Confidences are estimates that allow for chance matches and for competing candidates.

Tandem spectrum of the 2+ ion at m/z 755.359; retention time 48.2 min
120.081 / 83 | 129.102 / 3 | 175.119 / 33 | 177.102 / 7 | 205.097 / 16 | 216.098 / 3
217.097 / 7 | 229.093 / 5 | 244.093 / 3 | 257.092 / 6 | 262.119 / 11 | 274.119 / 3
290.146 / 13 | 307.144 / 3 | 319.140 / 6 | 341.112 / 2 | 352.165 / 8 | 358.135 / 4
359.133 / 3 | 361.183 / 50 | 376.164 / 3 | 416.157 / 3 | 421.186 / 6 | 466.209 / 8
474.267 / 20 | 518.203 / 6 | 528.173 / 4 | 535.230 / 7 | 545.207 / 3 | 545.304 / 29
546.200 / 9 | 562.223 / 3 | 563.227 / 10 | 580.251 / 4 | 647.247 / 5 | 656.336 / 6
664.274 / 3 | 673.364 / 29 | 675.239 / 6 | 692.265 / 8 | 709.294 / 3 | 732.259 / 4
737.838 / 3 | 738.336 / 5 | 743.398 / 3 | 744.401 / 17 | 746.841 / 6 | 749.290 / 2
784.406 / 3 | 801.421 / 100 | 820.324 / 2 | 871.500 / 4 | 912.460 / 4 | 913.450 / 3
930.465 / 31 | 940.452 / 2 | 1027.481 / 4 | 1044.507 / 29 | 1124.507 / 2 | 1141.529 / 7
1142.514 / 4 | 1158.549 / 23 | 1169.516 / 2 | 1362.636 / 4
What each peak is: 120.081 (Imm-F); 175.119 (y1); 177.102 (a2); 205.097 (b2); 216.098 (internal-NE-CO); 229.093 (internal-NN); 244.093 (internal-NE); 262.119 (internal-FN); 290.146 (y2); 319.140 (internal-GFN); 352.165 (b3); 358.135 (internal-NNE); 361.183 (y3); 376.164 (internal-FNN); 466.209 (b4); 474.267 (y4); 545.304 (y5); 563.227 (b5-NH3); 580.251 (b5); 656.336 (y6-NH3); 673.364 (y6); 692.265 (b6-NH3); 709.294 (b6); 744.401 (y7); 746.841 (precursor-NH3++); 749.290 (b7-NH3); 801.421 (y8); 820.324 (b8-NH3); 912.460 (y9-H2O); 930.465 (y9); 1027.481 (y10-NH3); 1044.507 (y10); 1141.529 (y11-NH3); 1158.549 (y11); 1362.636 (y13)
Potential peptides:
1. FGFNNEGAQAIADR - 99%
Calculated mass: 1508.7008 Da
Explained intensity: 83%
Cleavages seen: 13 of 13
Protein match: Dihydroorotate dehydrogenase (quinone) (Pden_2884, A1B624)
Organism: Paracoccus denitrificans
Measured neutral mass: 1508.703 Da
Order taken from the database: none

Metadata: Derived from Paracoccus denitrificans SD1. The study asks which enzymes let Paracoccus denitrificans grow on the PET monomer ethylene glycol. Label-free whole-cell proteomics compared cells grown on ethylene glycol with cells grown on glyoxylate, and also profiled laboratory-evolved strains grown on ethylene glycol. Conditions of this sample: material: cells. Enzyme used for proteolysis: trypsin. Spectra were recorded on Orbitrap Exploris 480 using HCD fragmentation.